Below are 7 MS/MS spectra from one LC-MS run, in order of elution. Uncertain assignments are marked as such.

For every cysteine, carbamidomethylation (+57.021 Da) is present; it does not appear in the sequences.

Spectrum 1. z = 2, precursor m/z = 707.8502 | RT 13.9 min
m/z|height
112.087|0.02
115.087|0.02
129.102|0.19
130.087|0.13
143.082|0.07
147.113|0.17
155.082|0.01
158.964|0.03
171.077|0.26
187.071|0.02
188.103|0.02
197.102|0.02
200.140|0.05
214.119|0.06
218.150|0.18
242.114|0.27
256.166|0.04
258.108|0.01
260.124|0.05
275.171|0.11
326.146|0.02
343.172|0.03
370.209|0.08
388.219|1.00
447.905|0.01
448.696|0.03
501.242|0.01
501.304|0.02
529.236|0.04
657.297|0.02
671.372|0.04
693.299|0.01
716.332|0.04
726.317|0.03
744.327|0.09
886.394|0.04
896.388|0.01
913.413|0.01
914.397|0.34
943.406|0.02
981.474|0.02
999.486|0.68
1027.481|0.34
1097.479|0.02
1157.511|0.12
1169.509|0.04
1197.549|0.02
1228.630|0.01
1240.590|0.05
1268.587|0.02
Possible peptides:
#1 GERGEAGSP[Oxidation]GIP[Oxidation]GAK, 0.75
Fragment annotation: 147.11 = y1; 218.15 = y2; 275.17 = y3; 388.22 = y4; 501.30 = y5; 671.37 = y7; 1228.63 = y13; 187.07 = b2; 343.17 = b3; 529.24 = b5; 657.30 = b7; 744.33 = b8; 914.40 = b10; 1027.48 = b11; 1197.55 = b13; 1268.59 = b14; 129.10 = y1-H2O; 130.09 = y1-NH3; 200.14 = y2-H2O; 370.21 = y4-H2O; 326.15 = b3-NH3; 726.32 = b8-H2O; 896.39 = b10-H2O; 448.70 = b10-H2O++; 501.24 = a5; 716.33 = a8; 999.49 = a11; 1240.59 = a14; 143.08 = P[Oxidation]G-CO internal; 171.08 = P[Oxidation]G internal; 242.11 = P[Oxidation]GA internal; 258.11 = GEA internal; 112.09 = imm R-NH3

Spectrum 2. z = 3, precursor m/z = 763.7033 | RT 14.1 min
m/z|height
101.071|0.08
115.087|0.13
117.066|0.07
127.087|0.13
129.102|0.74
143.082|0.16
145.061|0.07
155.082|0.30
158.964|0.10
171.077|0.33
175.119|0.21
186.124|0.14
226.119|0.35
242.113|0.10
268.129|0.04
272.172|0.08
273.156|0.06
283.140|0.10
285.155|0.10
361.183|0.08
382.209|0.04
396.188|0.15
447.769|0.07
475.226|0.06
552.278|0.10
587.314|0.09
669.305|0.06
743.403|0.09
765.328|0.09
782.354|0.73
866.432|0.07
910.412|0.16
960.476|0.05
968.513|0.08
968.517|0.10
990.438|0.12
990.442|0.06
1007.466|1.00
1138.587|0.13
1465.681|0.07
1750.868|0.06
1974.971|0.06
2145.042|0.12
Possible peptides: no confident match

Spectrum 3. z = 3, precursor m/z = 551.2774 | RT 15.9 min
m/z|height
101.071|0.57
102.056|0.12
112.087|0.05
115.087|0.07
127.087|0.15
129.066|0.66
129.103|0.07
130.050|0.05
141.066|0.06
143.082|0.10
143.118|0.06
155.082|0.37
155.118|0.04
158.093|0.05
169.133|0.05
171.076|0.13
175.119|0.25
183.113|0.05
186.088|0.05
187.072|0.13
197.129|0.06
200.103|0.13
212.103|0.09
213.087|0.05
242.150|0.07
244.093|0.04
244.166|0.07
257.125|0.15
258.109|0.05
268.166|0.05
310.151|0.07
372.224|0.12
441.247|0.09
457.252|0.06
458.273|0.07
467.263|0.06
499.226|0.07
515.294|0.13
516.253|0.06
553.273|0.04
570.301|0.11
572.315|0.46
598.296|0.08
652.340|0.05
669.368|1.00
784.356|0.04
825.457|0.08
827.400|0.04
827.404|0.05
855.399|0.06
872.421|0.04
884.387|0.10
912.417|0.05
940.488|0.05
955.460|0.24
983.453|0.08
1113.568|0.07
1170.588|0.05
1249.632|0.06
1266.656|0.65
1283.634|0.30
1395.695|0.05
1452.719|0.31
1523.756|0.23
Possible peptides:
#1 GAAGEP[Oxidation]GRDGVPGGP[Oxidation]GIR, 0.70
Fragment annotation: 175.12 = y1; 458.27 = y4; 515.29 = y5; 572.32 = y6; 669.37 = y7; 825.46 = y9; 940.49 = y10; 1266.66 = y13; 1395.70 = y14; 1452.72 = y15; 1523.76 = y16; 129.07 = b2; 200.10 = b3; 257.13 = b4; 884.39 = b10; 983.45 = b11; 158.09 = y1-NH3; 441.25 = y4-NH3; 652.34 = y7-NH3; 1249.63 = y13-NH3; 101.07 = a2; 955.46 = a11; 115.09 = AA-CO internal; 127.09 = PG-CO internal; 143.08 = AA internal; 155.08 = PG internal; 169.13 = VP-CO internal; 171.08 = P[Oxidation]G internal; 187.07 = GE internal; 197.13 = VP internal; 212.10 = PGG internal; 258.11 = AGE internal; 499.23 = P[Oxidation]GRDG internal; 598.30 = P[Oxidation]GRDGV internal; 102.06 = imm E; 112.09 = imm R-NH3

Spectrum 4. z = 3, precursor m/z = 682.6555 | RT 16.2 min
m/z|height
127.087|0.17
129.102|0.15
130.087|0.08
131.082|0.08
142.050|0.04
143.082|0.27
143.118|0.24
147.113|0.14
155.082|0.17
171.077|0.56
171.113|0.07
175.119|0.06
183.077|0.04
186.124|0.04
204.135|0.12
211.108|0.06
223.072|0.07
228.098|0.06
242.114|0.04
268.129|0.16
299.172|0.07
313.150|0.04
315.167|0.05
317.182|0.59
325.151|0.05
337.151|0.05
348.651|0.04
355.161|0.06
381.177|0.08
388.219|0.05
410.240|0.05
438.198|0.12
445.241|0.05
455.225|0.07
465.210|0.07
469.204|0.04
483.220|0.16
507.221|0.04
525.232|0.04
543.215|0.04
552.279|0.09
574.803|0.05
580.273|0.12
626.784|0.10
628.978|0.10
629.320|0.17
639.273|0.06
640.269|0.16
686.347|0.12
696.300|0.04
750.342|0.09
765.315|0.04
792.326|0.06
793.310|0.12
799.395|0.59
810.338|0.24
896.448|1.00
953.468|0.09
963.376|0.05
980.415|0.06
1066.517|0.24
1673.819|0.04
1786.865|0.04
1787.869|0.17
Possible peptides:
#1 GLP[Oxidation]GPP[Oxidation]GSNGNP[Oxidation]GPP[Oxidation]GPSGAP[Oxidation]GK, 0.65
Fragment annotation: 147.11 = y1; 204.14 = y2; 317.18 = y3; 388.22 = y4; 445.24 = y5; 629.32 = y7; 315.17 = y7++; 686.35 = y8; 799.40 = y9; 896.45 = y10; 953.47 = y11; 1066.52 = y12; 171.11 = b2; 129.10 = y1-H2O; 130.09 = y1-NH3; 186.12 = y2-H2O; 299.17 = y3-H2O; 143.12 = a2; 127.09 = GP-CO internal; 143.08 = P[Oxidation]G-CO internal; 155.08 = GP internal; 171.08 = P[Oxidation]G internal; 211.11 = PP[Oxidation] internal; 228.10 = NP[Oxidation] internal; 242.11 = GPS internal; 268.13 = P[Oxidation]GP internal; 313.15 = PSGA internal; 325.15 = GPP[Oxidation]G internal; 355.16 = PP[Oxidation]GS internal; 381.18 = P[Oxidation]GPP[Oxidation] internal; 438.20 = P[Oxidation]GPP[Oxidation]G internal; 469.20 = PP[Oxidation]GSN internal; 483.22 = P[Oxidation]GPSGA internal; 525.23 = P[Oxidation]GPP[Oxidation]GS internal; 543.22 = P[Oxidation]GSNGN internal

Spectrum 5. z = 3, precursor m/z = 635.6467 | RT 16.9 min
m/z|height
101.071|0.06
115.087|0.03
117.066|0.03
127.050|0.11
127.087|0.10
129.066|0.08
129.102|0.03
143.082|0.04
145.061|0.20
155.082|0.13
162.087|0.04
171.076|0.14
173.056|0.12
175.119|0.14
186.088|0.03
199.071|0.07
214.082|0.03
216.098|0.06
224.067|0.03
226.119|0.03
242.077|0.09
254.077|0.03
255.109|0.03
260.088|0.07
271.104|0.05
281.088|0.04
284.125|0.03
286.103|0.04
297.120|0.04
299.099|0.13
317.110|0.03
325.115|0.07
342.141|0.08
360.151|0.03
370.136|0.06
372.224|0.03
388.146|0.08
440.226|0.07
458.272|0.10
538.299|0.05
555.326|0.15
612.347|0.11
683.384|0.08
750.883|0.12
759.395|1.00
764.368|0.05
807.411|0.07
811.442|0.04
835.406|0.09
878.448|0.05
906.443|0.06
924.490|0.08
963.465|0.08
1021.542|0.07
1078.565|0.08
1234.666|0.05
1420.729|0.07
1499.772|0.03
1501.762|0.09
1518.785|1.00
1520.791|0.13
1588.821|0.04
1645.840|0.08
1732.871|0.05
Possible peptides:
#1 GDSGAPGERGPP[Oxidation]GAAGPP[Oxidation]GLR, 0.75
Fragment annotation: 175.12 = y1; 458.27 = y4; 555.33 = y5; 612.35 = y6; 683.38 = y7; 811.44 = y9; 924.49 = y10; 1021.54 = y11; 1078.57 = y12; 1234.67 = y13; 1420.73 = y15; 759.40 = y16++; 1588.82 = y17; 1645.84 = y18; 1732.87 = y19; 173.06 = b2; 260.09 = b3; 317.11 = b4; 388.15 = b5; 538.30 = y5-NH3; 1499.77 = y16-H2O; 750.88 = y16-NH3++; 242.08 = b3-H2O; 299.10 = b4-H2O; 370.14 = b5-H2O; 145.06 = a2; 360.15 = a5; 101.07 = GA-CO internal; 115.09 = AA-CO internal; 127.09 = PG-CO internal; 129.07 = GA internal; 143.08 = AA internal; 155.08 = PG internal; 171.08 = P[Oxidation]G internal; 216.10 = SGA internal; 226.12 = GAP internal; 284.13 = PGE internal; 440.23 = PGER internal

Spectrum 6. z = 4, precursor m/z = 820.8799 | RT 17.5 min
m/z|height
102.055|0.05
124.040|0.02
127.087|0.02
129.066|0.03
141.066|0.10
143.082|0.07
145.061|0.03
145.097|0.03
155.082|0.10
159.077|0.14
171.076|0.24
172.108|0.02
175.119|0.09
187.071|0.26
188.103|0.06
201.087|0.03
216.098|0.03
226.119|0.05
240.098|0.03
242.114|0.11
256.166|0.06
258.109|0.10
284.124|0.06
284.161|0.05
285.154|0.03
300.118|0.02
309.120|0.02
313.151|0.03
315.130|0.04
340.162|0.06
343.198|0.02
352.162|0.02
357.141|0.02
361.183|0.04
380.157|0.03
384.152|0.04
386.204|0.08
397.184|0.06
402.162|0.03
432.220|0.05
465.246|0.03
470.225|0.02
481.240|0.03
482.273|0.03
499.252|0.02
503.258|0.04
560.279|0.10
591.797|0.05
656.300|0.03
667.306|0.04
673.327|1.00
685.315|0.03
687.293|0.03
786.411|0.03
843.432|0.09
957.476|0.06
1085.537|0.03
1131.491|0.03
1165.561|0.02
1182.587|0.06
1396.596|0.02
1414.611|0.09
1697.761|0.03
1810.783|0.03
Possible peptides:
#1 GEAGSP[Oxidation]GIP[Oxidation]GAKGEDGKDGSP[Oxidation]GEPGANGLP[Oxidation]GAAGER, 0.40
Fragment annotation: 175.12 = y1; 361.18 = y3; 432.22 = y4; 503.26 = y5; 560.28 = y6; 673.33 = y7; 786.41 = y8; 843.43 = y9; 957.48 = y10; 1085.54 = y12; 1182.59 = y13; 591.80 = y13++; 187.07 = b2; 258.11 = b3; 315.13 = b4; 402.16 = b5; 685.32 = b8; 656.30 = y7-NH3; 1165.56 = y13-NH3; 240.10 = b3-H2O; 384.15 = b5-H2O; 667.31 = b8-H2O; 159.08 = a2; 127.09 = PG-CO internal; 129.07 = AG internal; 143.08 = AA internal; 145.06 = GS internal; 155.08 = PG internal; 171.08 = P[Oxidation]G internal; 201.09 = EA internal; 216.10 = AGS internal; 226.12 = PGA internal; 242.11 = P[Oxidation]GA internal; 284.12 = GEP internal; 284.16 = P[Oxidation]GI internal; 285.15 = NGL internal; 300.12 = P[Oxidation]GE internal; 313.15 = P[Oxidation]GAA internal; 340.16 = PGAN internal; 386.20 = AKGE internal; 397.18 = PGANG internal; 102.06 = imm E

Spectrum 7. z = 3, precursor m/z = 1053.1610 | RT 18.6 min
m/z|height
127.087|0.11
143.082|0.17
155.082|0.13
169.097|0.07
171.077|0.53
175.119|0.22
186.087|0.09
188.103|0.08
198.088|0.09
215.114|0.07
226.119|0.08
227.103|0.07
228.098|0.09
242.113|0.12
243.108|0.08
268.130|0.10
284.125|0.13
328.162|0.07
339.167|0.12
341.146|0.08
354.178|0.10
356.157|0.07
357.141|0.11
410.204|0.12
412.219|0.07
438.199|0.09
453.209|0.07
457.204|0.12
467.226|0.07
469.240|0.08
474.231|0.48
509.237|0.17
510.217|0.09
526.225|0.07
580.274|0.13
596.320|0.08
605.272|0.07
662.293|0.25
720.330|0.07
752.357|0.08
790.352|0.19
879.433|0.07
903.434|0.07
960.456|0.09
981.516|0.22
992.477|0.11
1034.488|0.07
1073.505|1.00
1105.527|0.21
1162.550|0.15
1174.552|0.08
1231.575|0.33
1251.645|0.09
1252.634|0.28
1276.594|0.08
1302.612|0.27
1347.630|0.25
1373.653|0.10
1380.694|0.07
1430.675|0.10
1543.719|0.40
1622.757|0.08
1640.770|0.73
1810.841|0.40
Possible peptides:
#1 GGAGP[Oxidation]P[Oxidation]GPEGGKGPAGAP[Oxidation]GPP[Oxidation]GAAGTP[Oxidation]GLQGMP[Oxidation]GER, 0.60
Fragment annotation: 175.12 = y1; 474.23 = y4; 605.27 = y5; 662.29 = y6; 790.35 = y7; 903.43 = y8; 960.46 = y9; 1073.51 = y10; 1174.55 = y11; 1231.58 = y12; 1302.61 = y13; 1373.65 = y14; 1430.68 = y15; 1543.72 = y16; 1640.77 = y17; 1810.84 = y19; 186.09 = b3; 243.11 = b4; 356.16 = b5; 526.23 = b7; 1276.59 = b16; 1347.63 = b17; 457.20 = y4-NH3; 1622.76 = y17-H2O; 215.11 = a4; 328.16 = a5; 127.09 = GP-CO internal; 143.08 = AA internal; 155.08 = GP internal; 169.10 = PA internal; 171.08 = GP[Oxidation] internal; 226.12 = GPA internal; 227.10 = P[Oxidation]P[Oxidation] internal; 242.11 = AGP[Oxidation] internal; 268.13 = P[Oxidation]GP internal; 284.13 = GP[Oxidation]P[Oxidation] internal; 339.17 = AP[Oxidation]GP internal; 341.15 = GP[Oxidation]P[Oxidation]G internal; 410.20 = PAGAP[Oxidation] internal; 412.22 = P[Oxidation]GLQ internal; 438.20 = P[Oxidation]GPP[Oxidation]G internal; 467.23 = PAGAP[Oxidation]G internal; 469.24 = PEGGK internal; 509.24 = P[Oxidation]GPP[Oxidation]GA internal; 510.22 = P[Oxidation]P[Oxidation]GPE internal

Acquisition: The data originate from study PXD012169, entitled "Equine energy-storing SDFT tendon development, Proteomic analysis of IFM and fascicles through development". The sample comes from Equus caballus. Conditions of this sample: material: superficial digital flexor tendon interfascicular matrix; time: 1-2 years. The protease used was trypsin. These spectra were measured on Q Exactive.